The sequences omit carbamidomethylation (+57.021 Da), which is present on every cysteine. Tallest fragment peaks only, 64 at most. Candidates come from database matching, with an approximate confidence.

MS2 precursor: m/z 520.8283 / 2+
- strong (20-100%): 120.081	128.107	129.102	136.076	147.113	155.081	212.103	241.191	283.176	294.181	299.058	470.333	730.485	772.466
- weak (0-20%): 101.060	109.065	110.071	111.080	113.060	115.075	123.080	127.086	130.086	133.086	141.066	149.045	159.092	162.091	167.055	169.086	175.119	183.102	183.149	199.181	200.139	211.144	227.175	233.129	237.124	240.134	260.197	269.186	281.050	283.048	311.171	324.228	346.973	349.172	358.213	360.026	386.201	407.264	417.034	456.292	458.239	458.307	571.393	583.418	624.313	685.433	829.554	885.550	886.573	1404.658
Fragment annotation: {"y1 +K": 147.113, "y2 +I": 260.197, "y4 +PI": 470.333, "y5 +L": 583.418, "y6 +F": 730.485, "y7 +V": 829.554, "y8 +G": 886.573, "b2 +(+26)-AG": 155.081, "b3 +G": 212.103, "b4 +V": 311.171, "b5 +F": 458.239, "y1-H2O": 129.102, "y1-NH3": 130.086, "a2": 127.086, "a4": 283.176, "internal LPI": 324.228, "internal FLP": 358.213, "imm F": 120.081}
Top hit: (+26)-AGGVFLPIIK
Conf.: 85%
Lower-ranked matches: anything else [15%]
Calculated monoisotopic mass: 1039.6430 Da
Intensity explained: 39%
Cleavages seen: 7 of 9
Stretches of unproven order: A1-G2, P7-I8

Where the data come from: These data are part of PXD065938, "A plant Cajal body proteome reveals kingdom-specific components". Sample organism: Nicotiana benthamiana. Sample conditions: material: leaf nuclear fractions and isolated Cajal bodies; extract: fluorescence-activated sorted nuclei and particles, crosslink reversed; method: label-free, Orbitrap Exploris 480, top20 HCD; pooled peak list. Digested with trypsin. The software merged each recognised isotope cluster into one peak at charge 1.